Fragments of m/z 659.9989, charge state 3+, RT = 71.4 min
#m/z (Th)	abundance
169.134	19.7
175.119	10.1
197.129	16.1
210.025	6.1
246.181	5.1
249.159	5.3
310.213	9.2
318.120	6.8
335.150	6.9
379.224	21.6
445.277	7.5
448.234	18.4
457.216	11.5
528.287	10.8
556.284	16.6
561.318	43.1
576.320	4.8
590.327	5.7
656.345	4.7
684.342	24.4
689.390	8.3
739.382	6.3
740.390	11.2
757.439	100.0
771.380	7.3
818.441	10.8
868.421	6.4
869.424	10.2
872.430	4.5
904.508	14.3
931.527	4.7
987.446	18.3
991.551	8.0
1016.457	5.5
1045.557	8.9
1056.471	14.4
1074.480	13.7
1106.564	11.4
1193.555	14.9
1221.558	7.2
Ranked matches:
1. GRDQVQSTN(deam)SFPVIIC(cam)R - 99%
Mods: deamidation on N9 and carbamidomethylation on C16
Elemental formula: C83H136N26O28S
Calculated mass: 1976.9738 Da
Mass error: +0.5 ppm
Cleavages seen: 12 of 16
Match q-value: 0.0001
Protein match: Ribonuclease-like 3 (LOC106604501, A0A1S3RS25)
Residues whose order the peaks leave open: G1-Q4, P12-V13
Ions assigned:
175.119  y1 +R
335.150  y2 +C(cam)
448.234  y3 +I
561.318  y4 +I
757.439  y6 +PV
379.224  y6++
904.508  y7 +F
1106.564  y9 +N(deam)S
457.216  b4
556.284  b5 +V
684.342  b6 +Q
771.380  b7 +S
872.430  b8 +T
987.446  b9 +N(deam)
1074.480  b10 +S
1221.558  b11 +F
318.120  y2-NH3
1056.471  b10-H2O
528.287  a5
656.345  a6
1193.555  a11
169.134  int. PV-CO
197.129  int. PV
310.213  int. PVI

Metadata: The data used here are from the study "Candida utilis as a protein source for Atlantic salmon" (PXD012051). Biological source: Salmo salar. Conditions of this sample: material: blood plasma. Digestion of the proteins employed trypsin. The measurements were made on Q Exactive.